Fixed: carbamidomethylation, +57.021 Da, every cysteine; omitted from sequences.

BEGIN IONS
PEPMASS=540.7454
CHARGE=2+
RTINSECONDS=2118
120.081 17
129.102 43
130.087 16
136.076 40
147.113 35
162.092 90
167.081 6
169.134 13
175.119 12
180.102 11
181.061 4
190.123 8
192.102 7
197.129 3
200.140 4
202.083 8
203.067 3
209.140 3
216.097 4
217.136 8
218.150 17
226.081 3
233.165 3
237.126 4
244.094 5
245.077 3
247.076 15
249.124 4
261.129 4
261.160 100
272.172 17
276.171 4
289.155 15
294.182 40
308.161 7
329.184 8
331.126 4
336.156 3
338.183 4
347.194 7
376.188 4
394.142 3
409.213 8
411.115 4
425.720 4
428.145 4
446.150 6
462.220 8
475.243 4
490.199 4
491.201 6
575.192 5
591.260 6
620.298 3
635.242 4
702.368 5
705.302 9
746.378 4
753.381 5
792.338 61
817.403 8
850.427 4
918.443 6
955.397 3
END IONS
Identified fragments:
* 129.102 = y1-H2O
* 130.087 = y1-NH3
* 136.076 = immonium Y
* 147.113 = y1
* 200.140 = y2-H2O
* 202.083 = int SN
* 216.097 = int NE-CO
* 218.150 = y2
* 226.081 = int NE-H2O
* 244.094 = int NE
* 245.077 = int ED
* 261.160 = a2
* 289.155 = b2
* 329.184 = y3-H2O
* 331.126 = int SNE
* 347.194 = y3
* 376.188 = b3
* 446.150 = int SNED
* 462.220 = y4
* 591.260 = y5
* 705.302 = y6
* 792.338 = y7
* 955.397 = y8
Proposed peptide: [Delta:H(2)C(2)]-VYSNEDEAK
Match probability: 90%
Could also be: none
PTMs: an acetaldehyde adduct on the N-terminus
Error: -0.8 ppm
Cleavages seen: 8 of 8
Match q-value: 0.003
Neutral mass: 1079.476 Da
Residues whose order the peaks leave open: none

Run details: Sample source (organism): Bombyx mori. The peptides come from proteins digested with trypsin. Acquisition: HCD on Orbitrap Exploris 480.